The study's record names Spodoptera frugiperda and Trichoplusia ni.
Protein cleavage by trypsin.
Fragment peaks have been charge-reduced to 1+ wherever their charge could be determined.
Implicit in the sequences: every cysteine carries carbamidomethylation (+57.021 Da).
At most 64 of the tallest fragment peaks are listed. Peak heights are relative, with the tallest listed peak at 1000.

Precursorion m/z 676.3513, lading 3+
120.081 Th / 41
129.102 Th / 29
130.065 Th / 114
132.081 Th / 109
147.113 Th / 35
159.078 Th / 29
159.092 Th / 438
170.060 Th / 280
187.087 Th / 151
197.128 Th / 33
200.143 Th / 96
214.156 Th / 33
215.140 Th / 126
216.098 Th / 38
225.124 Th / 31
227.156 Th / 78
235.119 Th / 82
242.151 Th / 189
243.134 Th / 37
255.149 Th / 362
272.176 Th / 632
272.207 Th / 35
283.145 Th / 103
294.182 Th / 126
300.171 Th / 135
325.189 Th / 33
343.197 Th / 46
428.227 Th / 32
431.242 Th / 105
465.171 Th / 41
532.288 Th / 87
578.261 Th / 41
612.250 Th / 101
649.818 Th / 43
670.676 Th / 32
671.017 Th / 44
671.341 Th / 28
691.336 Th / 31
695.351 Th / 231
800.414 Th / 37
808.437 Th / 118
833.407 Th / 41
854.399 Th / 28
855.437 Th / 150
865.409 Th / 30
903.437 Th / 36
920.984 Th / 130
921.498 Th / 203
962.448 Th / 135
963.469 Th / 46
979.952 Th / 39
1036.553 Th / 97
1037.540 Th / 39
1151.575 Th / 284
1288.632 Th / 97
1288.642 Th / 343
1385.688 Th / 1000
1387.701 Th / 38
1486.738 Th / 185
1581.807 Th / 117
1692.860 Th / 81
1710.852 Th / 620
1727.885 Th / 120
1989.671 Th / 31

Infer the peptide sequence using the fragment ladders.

Since the precursor at m/z 676.3513 has charge 3+, its neutral mass is 2026.032 Da.

y series, read from the C-terminus, beginning at water plus a proton (19.018):
y1 147.113: +128.095 = K
y2 294.182: +147.069 = F
y3 431.242: +137.060 = H
y4 532.288: +101.046 = T
y5 695.351: +163.063 = Y
y6 808.437: +113.086 = L/I
y8 1036.553: +228.116 = a gap, perhaps D + L/I, or E + V
y9 1151.575: +115.022 = D
y10 1288.632: +137.057 = H
y11 1385.688: +97.056 = P
y12 1486.738: +101.050 = T
y14 1727.885: +241.147 = a gap, perhaps L/I + Q
Remaining mass between the last y ion and MH+: 299.15 = a gap, perhaps L/I + W

Reading the b ions from the N-terminus, with a proton (1.007) as the start:
b2 300.171: +299.164 = a gap, perhaps L/I + W
b3 428.227: +128.056 = Q

Given the precursor mass, the b ion at 428.227 and the y ion at 1486.738 break bonds that are 113.08 apart: L/I

Sequence with mass gaps: [299.164 Da]QLTPHD[228.116 Da]LYTHFK. Read L as L or I.

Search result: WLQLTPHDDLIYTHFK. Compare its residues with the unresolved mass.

299.164 Da is WL, whose residues add up to 299.163.
228.116 Da is DL, whose residues add up to 228.111.
Calculated mass 2026.031 Da; observed 2026.032 Da.

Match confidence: high, 99%
Ions assigned:
- 1385.69: y11
- 272.18: a2
- 1710.85: y14-NH3
- 159.09: immonium W
- 1151.58: y9
- 695.35: y5
- 242.15: internal-LQ
- 1486.74: y12
- 855.44: y14-H2O++
- 300.17: b2
- 920.98: y15++
- 294.18: y2
- 215.14: internal-LT
- 1727.89: y14
- 808.44: y6
- 1581.81: y13-H2O
- 431.24: y3
- 1288.63: y10
- 1036.55: y8
- 532.29: y4
- 235.12: internal-PH
- 343.20: internal-QLT
- 120.08: immonium F
- 578.26: internal-PHDDL
- 465.17: internal-PHDD
- 800.41: y13++
- 147.11: y1
- 197.13: internal-LT-H2O
- 325.19: internal-QLT-H2O
- 214.16: internal-LQ-CO
- 670.68: precursor-NH3+++
- 428.23: b3
- 129.10: y1-H2O